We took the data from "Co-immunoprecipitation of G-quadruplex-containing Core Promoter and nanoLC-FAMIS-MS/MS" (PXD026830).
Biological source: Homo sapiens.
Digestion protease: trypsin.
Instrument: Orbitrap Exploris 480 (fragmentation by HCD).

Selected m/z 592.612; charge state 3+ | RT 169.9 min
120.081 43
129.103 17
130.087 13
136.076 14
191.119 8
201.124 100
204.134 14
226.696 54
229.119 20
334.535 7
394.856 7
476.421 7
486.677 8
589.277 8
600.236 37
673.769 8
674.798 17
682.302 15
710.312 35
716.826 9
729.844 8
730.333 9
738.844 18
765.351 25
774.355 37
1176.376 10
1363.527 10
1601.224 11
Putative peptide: DLAIYYSYGDFLLGK and a calcium ion in place of two protons (+37.947 Da), position not fixed by the fragments
Confidence in the match: 40%
Neutral mass: 1774.814 Da
Explained peaks: 120.08: imm(F), 129.10: y1-H2O+, 130.09: y1-NH3+, 136.08: imm(Y), 201.12: a2+, 204.13: y2+, 229.12: b2+, 682.30: y11++, 729.84: y12-H2O++, 730.33: y6+, 738.84: y12++, 765.35: y13-H2O++, 774.36: y13++